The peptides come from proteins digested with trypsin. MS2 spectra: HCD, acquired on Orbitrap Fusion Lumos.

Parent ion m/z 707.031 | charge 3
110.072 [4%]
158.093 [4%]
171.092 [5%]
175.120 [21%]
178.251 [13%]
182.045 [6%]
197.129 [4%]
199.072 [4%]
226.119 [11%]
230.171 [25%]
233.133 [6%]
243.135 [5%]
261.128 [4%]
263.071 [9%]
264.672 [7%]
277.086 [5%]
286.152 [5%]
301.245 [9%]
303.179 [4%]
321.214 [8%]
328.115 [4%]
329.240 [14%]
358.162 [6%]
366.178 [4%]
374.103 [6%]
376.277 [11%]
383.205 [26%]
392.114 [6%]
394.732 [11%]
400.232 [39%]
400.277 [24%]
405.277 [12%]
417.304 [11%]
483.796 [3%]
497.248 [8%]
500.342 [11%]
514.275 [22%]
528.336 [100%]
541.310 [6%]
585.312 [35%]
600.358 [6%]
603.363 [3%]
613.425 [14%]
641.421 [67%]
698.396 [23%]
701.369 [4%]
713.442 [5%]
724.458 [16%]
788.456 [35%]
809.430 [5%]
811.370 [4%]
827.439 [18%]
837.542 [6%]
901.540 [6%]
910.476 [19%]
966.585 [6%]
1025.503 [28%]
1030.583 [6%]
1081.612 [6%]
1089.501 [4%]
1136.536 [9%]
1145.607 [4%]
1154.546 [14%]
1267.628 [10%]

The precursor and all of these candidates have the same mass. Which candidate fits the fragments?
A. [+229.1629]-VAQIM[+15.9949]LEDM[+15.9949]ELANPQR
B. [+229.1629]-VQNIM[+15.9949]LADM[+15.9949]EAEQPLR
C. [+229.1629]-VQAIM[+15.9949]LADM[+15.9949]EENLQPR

Candidate A. Matching b and y ions: 16 for A, 2 for B and 7 for C.

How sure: 99%
Annotation:
175.120 y1
303.179 y2
400.232 y3
514.275 y4
585.312 y5
698.396 y6
827.439 y7
1089.501 y9
329.240 b1
400.277 b2
528.336 b3
641.421 b4
788.456 b5
901.540 b6
1030.583 b7
1145.607 b8
158.093 y1-NH3
286.152 y2-NH3
383.205 y3-NH3
497.248 y4-NH3
809.430 y7-H2O
910.476 y8-CH4SO
1025.503 y9-CH4SO
1154.546 y10-CH4SO
1267.628 y11-CH4SO
724.458 b5-CH4SO
837.542 b6-CH4SO
966.585 b7-CH4SO
1081.612 b8-CH4SO
301.245 a1
500.342 a3
613.425 a4
226.119 internal PQ
233.133 internal IM[+15.9949]-CO
243.135 internal LE
261.128 internal IM[+15.9949]
263.071 internal DM[+15.9949]
277.086 internal M[+15.9949]E
358.162 internal LED
374.103 internal EDM[+15.9949]-H2O
392.114 internal EDM[+15.9949]
230.171 tag ion